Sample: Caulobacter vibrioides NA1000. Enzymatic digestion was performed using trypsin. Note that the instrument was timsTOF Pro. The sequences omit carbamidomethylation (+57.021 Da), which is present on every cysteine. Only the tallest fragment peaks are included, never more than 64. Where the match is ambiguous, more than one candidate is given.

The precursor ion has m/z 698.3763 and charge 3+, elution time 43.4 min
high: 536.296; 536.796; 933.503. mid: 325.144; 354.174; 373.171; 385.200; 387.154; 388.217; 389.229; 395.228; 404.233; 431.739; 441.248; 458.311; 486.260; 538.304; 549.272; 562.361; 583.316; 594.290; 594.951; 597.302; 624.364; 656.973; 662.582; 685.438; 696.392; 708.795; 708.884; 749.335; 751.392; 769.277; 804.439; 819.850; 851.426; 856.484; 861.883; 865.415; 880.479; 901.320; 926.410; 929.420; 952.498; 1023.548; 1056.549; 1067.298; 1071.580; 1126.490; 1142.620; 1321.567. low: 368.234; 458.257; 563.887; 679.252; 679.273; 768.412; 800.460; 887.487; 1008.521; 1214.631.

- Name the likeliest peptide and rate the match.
  TGVDLPPVTAAPSSDLNGLLR (99%)

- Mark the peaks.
  - 373.171: b4+
- 387.154: internal PSSD
- 395.228: internal PPVT
- 458.311: y4+
- 486.260: b5+
- 536.296: y10++
- 583.316: b6+
- 685.438: y6+
- 800.460: y7+
- 804.439: y16++
- 880.479: b9+
- 887.487: y8+
- 933.503: b10-H2O+
- 1071.580: y10+
- 1142.620: y11+

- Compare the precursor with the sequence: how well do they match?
  The deviation from the calculated m/z of 698.3794 is -4.5 ppm.

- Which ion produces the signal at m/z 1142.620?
  m/z 1142.620 represents y11+, namely the last 11 residues (APSSDLNGLLR), charge 1+.